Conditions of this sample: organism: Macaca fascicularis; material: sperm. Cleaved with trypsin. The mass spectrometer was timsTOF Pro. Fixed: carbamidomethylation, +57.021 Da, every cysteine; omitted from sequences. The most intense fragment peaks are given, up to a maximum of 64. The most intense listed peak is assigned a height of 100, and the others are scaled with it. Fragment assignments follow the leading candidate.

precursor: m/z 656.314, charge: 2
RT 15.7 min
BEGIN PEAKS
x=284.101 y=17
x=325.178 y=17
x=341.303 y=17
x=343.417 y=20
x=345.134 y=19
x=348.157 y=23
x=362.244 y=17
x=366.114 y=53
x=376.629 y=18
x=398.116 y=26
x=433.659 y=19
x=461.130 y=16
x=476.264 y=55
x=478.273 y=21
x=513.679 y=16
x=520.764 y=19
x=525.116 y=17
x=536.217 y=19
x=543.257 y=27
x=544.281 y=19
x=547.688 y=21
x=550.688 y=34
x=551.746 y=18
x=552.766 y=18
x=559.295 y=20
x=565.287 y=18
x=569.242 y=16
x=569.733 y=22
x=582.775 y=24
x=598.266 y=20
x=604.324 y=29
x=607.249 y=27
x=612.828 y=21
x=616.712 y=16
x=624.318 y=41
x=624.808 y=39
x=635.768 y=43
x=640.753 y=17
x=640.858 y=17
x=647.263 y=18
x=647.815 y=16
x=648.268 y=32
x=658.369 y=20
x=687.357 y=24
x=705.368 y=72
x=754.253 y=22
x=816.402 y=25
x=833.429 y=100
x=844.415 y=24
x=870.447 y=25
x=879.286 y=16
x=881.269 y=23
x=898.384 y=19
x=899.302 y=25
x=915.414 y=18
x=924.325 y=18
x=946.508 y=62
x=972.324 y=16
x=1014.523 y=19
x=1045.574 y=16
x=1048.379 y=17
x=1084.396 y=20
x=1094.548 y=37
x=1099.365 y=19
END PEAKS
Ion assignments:
- y4, 476.264
- y5 +Q, 604.324
- y6 +T, 705.368
- y7 +Q, 833.429
- y8 +L, 946.508
- b3 +MSM[Oxidation], 366.114
- b5 +LQ, 607.249
- y6-H2O, 687.357
- y7-NH3, 816.402
- b5-CH4SO, 543.257
- int(TQD), 345.134
- int(SM[Oxidation]L), 348.157
First choice: MSM[Oxidation]LQTQDITK
Confidence: 0.55
Other possibilities: M[Oxidation]SMLQTQDITK (0.45)
Observed mass: 1310.613 Da